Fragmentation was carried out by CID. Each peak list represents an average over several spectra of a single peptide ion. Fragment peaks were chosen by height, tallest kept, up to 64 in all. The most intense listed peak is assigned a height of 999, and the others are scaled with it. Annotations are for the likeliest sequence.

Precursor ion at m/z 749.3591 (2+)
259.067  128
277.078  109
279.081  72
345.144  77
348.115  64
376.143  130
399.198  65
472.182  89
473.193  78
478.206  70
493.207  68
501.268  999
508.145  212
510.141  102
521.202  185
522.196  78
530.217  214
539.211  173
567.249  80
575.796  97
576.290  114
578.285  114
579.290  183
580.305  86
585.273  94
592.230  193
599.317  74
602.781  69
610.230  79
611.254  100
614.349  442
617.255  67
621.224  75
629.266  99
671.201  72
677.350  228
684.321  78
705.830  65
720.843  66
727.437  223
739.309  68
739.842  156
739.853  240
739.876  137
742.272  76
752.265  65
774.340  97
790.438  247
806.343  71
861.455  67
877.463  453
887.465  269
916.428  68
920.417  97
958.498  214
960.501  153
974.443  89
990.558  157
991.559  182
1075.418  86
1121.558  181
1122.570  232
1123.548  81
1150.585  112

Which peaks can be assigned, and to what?
m/z 348.115: b3
m/z 508.145: b4
m/z 575.796: y11(2+)
m/z 576.290: y11(2+) iso1
m/z 578.285: y6
m/z 621.224: b5
m/z 677.350: y7
m/z 705.830: y13(2+)
m/z 790.438: y8
m/z 877.463: y9
m/z 920.417: b8
m/z 990.558: y10
m/z 991.559: y10 iso1
m/z 1150.585: y11

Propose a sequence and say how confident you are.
{"SMEC[+57.0215]ISLVGM[+15.9949]AVGK": "99%"}

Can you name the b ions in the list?
b3, b4, b5 and b8.

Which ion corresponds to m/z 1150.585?
m/z 1150.585, ion y11, the last 11 residues (CISLVGMAVGK), charge 1+.

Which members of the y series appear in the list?
y6, y7, y8, y9, y10, y11 and y13.